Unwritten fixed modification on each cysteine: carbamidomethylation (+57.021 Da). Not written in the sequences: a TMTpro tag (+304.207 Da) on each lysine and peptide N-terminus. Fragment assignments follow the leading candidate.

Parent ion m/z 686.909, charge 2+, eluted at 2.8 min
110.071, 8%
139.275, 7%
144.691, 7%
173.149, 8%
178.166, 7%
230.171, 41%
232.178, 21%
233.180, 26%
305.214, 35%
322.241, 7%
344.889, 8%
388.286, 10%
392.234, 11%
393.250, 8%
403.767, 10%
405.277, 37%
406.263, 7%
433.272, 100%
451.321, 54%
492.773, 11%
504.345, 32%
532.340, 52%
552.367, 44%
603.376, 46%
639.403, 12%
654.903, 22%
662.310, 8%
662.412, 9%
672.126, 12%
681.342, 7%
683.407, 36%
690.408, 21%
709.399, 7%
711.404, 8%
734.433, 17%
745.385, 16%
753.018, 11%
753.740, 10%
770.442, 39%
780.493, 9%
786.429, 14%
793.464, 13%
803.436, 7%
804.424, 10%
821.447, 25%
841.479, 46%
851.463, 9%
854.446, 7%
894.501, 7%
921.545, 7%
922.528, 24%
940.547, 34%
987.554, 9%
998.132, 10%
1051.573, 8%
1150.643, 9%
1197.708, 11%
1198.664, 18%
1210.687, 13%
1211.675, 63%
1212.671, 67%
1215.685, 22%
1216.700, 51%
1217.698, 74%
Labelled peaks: 305.214 cleaved tag; 405.277 a1; 433.272 b1; 451.321 y1; 504.345 a2; 532.340 b2; 552.367 y2; 603.376 b3; 662.412 a4; 683.407 y3; 690.408 b4; 770.442 y4; 803.436 b5-H2O; 804.424 b5-NH3; 821.447 b5; 841.479 y5; 922.528 y6-H2O; 940.547 y6
Suggested sequence: QVASMTK
P(correct): 85%
Other possibilities: something else (prob. 15%)
Chemical formula: C47[13C]14H107N11[15N]4O17S
Share of listed intensity explained: 46%
Observed mass: 1371.803 Da
Order not fixed by the main ion series: none

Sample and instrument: Material from Homo sapiens was analysed. Recorded for this sample: run type: fraction series; material: spinal cord tissue; extract: high-pH reversed-phase peptide fraction; fraction: 05. Digestion of the proteins employed trypsin. Spectra from Orbitrap Astral, fragmentation method HCD.